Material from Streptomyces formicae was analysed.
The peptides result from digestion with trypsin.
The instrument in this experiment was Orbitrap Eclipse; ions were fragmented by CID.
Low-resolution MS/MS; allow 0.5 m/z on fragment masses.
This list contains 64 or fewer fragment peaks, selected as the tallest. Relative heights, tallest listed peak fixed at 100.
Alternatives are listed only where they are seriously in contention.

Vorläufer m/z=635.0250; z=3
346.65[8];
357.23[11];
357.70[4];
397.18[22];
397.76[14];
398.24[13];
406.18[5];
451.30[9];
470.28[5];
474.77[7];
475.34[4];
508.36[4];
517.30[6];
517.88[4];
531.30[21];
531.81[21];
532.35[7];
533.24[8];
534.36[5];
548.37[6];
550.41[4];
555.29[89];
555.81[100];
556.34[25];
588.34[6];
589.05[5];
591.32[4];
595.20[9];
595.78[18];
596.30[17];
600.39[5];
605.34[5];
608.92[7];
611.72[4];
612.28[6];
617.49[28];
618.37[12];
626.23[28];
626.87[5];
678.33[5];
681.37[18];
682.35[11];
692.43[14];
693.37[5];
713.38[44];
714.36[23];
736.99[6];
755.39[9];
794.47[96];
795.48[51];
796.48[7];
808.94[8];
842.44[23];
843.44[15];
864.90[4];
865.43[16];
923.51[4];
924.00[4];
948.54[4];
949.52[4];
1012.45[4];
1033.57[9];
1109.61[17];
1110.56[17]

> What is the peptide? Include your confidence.
(+304.21)-AGTFLPGIEPEQAIR
P(correct): 99%

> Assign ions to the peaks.
713.38  y6
357.23  y6^2
842.44  y7
1012.45  y9
1109.61  y10
555.29  y10^2
681.37  b4
794.47  b5
948.54  b7
474.77  b7^2
531.30  b8^2
595.78  b9^2
865.43  b14^2
470.28  y4-NH3
755.39  y14-H2O^2
714.36  y6 13C
795.48  b5 13C
843.44  y7 13C

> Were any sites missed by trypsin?
Zero.

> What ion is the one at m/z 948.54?
m/z 948.54 corresponds to b7, i.e. the first 7 residues (AGTFLPG), charge 1+.

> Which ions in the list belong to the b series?
b4, b5, b7, b8, b9 and b14.

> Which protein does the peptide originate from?
Glutamate synthase [NADPH] large chain (KY5_2001c, A0A291Q5M9), residues 702 to 716.